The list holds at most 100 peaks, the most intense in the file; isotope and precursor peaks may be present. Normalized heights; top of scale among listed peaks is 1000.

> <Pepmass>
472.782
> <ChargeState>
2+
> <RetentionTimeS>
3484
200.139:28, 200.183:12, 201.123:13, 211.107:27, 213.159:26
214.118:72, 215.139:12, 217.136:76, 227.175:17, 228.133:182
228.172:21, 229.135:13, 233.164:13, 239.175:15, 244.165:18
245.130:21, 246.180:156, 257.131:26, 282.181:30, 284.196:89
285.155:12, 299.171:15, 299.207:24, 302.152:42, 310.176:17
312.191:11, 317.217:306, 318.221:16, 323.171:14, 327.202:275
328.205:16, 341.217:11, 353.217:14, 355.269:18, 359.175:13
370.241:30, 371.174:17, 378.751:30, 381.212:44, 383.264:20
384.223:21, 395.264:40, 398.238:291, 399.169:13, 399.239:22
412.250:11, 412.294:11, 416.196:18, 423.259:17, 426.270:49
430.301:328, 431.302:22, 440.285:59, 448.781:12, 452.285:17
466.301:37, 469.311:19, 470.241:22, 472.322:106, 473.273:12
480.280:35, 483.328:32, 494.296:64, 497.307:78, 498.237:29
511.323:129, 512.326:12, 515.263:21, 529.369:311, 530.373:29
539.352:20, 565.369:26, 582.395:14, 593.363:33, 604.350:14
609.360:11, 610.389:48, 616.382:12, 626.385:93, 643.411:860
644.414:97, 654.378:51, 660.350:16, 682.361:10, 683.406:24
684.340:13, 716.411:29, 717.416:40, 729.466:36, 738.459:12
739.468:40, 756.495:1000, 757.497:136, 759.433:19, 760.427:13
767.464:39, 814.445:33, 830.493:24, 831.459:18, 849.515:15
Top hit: GMLNVLAVK (near certain, 99%)
PTMs: none
Monoisotopic mass: 943.5525 Da
Matched intensity: 75%
Bonds covered: 6 of 8
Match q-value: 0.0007
Neutral mass: 943.549 Da
Order taken from the database: G1-M2, V8-K9
Annotated peaks: y_2 at 246.180; y_3 at 317.217; y_4 at 430.301; y_5 at 529.369; y_6 at 643.411; y_7 at 756.495; y_7^2 at 378.751; b_3 at 302.152; b_4 at 416.196; b_5 at 515.263; y_2-18 at 228.172; y_3-18 at 299.207; y_6-17 at 626.385; y_7-17 at 739.468; y_7-17^2 at 370.241; b_4-17 at 399.169; b_5-17 at 498.237; b_7-17 at 682.361; internal-LN-28 at 200.139; internal-VL at 213.159; internal-NV at 214.118; internal-ML-28 at 217.136; internal-LN at 228.133; internal-ML at 245.130; internal-VLA at 284.196; internal-LNV at 327.202; internal-MLN at 359.175; internal-VLAV at 383.264; internal-NVLA at 398.238; internal-LNVL at 440.285; internal-LN M+1 at 229.135; y_3 M+1 at 318.221; internal-LNV M+1 at 328.205; internal-NVLA M+1 at 399.239; y_4 M+1 at 431.302; y_5 M+1 at 530.373; y_6 M+1 at 644.414; y_7 M+1 at 757.497

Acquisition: Cell pellets washed in PBS, lysed in 5% SDS with DTT, alkylated with iodoacetamide, S-Trap digestion; nanoLC-MS/MS on Q Exactive HF-X; searched against closed MAGs in Proteome Discoverer. Experimental condition: organism: enrichment culture dominated by Candidatus Alkanivorans nitratireducens; material: enrichment culture cells; treatment: butane and nitrate; time: Phase 2 (nitrite reduction after nitrate depletion); setting: anaerobic bioreactor. The proteins were cleaved with trypsin. Which fragmentation method? HCD.